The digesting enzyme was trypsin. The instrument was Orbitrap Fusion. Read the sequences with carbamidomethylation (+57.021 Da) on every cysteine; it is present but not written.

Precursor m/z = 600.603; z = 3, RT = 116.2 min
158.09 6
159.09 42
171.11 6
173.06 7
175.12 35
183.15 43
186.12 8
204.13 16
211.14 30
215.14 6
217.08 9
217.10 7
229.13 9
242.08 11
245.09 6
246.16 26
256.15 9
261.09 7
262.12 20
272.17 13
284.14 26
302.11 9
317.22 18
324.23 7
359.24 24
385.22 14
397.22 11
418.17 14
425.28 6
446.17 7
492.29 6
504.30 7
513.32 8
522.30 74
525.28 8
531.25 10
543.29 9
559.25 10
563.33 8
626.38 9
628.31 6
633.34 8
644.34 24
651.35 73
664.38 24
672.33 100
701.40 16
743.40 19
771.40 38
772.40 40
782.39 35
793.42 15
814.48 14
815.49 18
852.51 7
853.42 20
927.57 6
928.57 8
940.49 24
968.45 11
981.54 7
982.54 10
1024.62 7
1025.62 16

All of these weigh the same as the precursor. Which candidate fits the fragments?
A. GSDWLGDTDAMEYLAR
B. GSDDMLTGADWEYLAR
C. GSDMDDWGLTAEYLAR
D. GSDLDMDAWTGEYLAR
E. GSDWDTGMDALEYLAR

Answer: A
Looking at matched b and y ions, we get 10 for A, 5 for B, 5 for C, 5 for D and 6 for E.

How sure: confident, 99%
Interpreted peaks: y1-NH3 at 158.09; immonium W at 159.09; y1 at 175.12; y2-NH3 at 229.13; b3-H2O at 242.08; y2 at 246.16; y3 at 359.24; a4 at 418.17; b4 at 446.17; y4 at 522.30; a5 at 531.25; b5 at 559.25; y5-H2O at 633.34; y5 at 651.35; y6 at 782.39; y7 at 853.42; y8 at 968.45
Probable second peptide in the scan: RIDGTEVPLLTPWIGK, charge 3, m/z 599.01; its peaks: y2 at 204.13; y3 at 317.22; b5 at 543.29; b6 at 672.33; y6 at 701.40; b7 at 771.40; y7 at 814.48; y8 at 927.57; b9 at 981.54; y9 at 1024.62